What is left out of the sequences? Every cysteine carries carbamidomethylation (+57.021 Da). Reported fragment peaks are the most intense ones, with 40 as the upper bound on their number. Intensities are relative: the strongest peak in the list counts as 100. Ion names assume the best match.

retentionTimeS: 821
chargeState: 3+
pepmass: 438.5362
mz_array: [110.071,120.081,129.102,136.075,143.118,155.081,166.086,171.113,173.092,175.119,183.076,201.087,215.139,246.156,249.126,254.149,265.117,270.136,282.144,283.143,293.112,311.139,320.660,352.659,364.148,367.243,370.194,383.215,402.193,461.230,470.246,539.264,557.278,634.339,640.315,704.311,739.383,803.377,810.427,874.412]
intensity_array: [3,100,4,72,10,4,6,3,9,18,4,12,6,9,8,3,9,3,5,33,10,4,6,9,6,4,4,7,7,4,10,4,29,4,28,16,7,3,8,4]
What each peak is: 175.119: y(1) +R; 246.156: y(2) +A; 383.215: y(3) +H; 470.246: y(4) +S; 557.278: y(5) +S; 704.311: y(6) +M[Oxidation]; 352.659: y(6)(2+); 803.377: y(7) +V; 402.193: y(7)(2+); 874.412: y(8) +A; 311.139: b(2) +FY; 539.264: y(5)-H2O; 270.136: y(5)-H2O(2+); 640.315: y(6)-CH4SO; 320.660: y(6)-CH4SO(2+); 739.383: y(7)-CH4SO; 370.194: y(7)-CH4SO(2+); 283.143: a(2); 143.118: int AV-CO; 171.113: int AV; 173.092: int EA-CO; 183.076: int EA-H2O; 201.087: int EA; 265.117: int YE-CO; 293.112: int YE; 364.148: int YEA; 110.071: imm H; 120.081: imm F; 136.075: imm Y
Top hit: FYEAVM[Oxidation]SSHAR
Conf.: 99%
PTMs: oxidation on M6; Chemical formula: C57H84N16O18S; Monoisotopic mass: 1312.5870 Da; Precursor mass error: -0.2 ppm; Cleavages seen: 9 of 10; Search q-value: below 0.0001

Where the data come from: The protein sample was treated with trypsin for digestion. Fragmentation: HCD; instrument: Q Exactive.